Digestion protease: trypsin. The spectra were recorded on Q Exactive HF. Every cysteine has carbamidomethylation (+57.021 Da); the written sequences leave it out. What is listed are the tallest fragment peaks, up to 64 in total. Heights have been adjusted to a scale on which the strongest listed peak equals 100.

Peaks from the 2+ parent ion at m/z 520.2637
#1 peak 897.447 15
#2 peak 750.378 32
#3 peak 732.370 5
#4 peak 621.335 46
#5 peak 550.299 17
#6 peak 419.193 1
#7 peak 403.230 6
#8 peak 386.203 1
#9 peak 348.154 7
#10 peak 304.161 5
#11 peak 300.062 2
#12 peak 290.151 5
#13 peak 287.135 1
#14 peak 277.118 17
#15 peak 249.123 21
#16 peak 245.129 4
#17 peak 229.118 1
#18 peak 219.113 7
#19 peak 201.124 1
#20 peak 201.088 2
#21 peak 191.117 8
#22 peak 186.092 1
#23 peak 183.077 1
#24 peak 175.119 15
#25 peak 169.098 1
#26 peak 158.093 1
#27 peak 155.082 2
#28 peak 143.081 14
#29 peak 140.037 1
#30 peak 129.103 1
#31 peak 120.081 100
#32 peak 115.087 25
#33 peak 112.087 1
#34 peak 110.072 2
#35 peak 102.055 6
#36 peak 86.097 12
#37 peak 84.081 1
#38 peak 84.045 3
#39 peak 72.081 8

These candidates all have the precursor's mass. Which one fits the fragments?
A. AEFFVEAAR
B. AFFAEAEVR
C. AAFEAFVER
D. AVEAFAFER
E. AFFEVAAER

Selected: C, AAFEAFVER.

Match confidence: very strong, 99%
Explained peaks:
175.12: y1 +R
304.16: y2 +E
403.23: y3 +V
550.30: y4 +F
621.34: y5 +A
750.38: y6 +E
897.45: y7 +F
143.08: b2 +AA
290.15: b3 +F
419.19: b4 +E
158.09: y1-NH3
287.14: y2-NH3
386.20: y3-NH3
732.37: y6-H2O
115.09: a2
183.08: int EA-H2O
191.12: int AF-CO
201.09: int EA
201.12: int VE-CO
219.11: int AF
229.12: int VE
249.12: int FE-CO
277.12: int FE
348.15: int AFE
72.08: immonium V
84.05: immonium E-H2O
102.06: immonium E
112.09: immonium R-NH3
120.08: immonium F